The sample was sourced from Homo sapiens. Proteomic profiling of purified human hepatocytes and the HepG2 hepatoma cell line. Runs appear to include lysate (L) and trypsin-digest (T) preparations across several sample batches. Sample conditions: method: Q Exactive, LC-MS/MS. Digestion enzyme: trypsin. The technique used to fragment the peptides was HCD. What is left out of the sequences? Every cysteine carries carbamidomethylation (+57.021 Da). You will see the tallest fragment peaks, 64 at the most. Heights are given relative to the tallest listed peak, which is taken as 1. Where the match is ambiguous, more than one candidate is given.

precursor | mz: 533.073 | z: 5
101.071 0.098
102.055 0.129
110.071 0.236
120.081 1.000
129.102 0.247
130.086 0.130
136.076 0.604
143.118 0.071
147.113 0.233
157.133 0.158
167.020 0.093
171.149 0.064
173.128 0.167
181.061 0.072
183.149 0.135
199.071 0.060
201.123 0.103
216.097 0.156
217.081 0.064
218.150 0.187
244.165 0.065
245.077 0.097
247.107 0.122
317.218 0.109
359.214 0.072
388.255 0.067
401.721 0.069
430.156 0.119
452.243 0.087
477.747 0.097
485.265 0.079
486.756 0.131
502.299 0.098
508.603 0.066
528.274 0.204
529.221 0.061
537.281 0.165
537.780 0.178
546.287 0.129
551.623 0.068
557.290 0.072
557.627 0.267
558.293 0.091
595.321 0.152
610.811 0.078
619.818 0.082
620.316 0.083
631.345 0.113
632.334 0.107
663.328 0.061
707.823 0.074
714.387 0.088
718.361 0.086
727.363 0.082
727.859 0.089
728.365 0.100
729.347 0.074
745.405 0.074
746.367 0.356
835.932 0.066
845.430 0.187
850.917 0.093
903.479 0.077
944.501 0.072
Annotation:
y1: 147.11
y2: 218.15
y3: 317.22
y4: 388.26
y5: 502.30
y6: 631.35
y7: 746.37
y8: 845.43
y9: 944.50
b4: 485.27
b5: 632.33
b6: 745.41
b7++: 401.72
b8: 903.48
b8++: 452.24
b10++: 546.29
b11++: 619.82
b12++: 663.33
b13++: 727.36
y1-H2O: 129.10
y1-NH3: 130.09
y2-NH3: 201.12
y7-H2O: 728.37
y7-NH3: 729.35
b9-H2O++: 486.76
b10-H2O++: 537.28
b11-H2O++: 610.81
b13-H2O++: 718.36
b15-NH3++: 850.92
a2: 183.15
internal SQ: 216.10
internal DE-CO: 217.08
internal DE: 245.08
internal DENA: 430.16
immonium Q: 101.07
immonium E: 102.06
immonium H: 110.07
immonium F: 120.08
immonium Y: 136.08
b10-H2O++ iso1: 537.78
b11++ iso1: 620.32
b13++ iso1: 727.86
Peptide: PIHHFLGTSTFSQYTVVDENAVAK
Probability: 99%
Mods: none | Matched intensity: 74% | Cleavages seen: 18 of 23 | Organism: Homo sapiens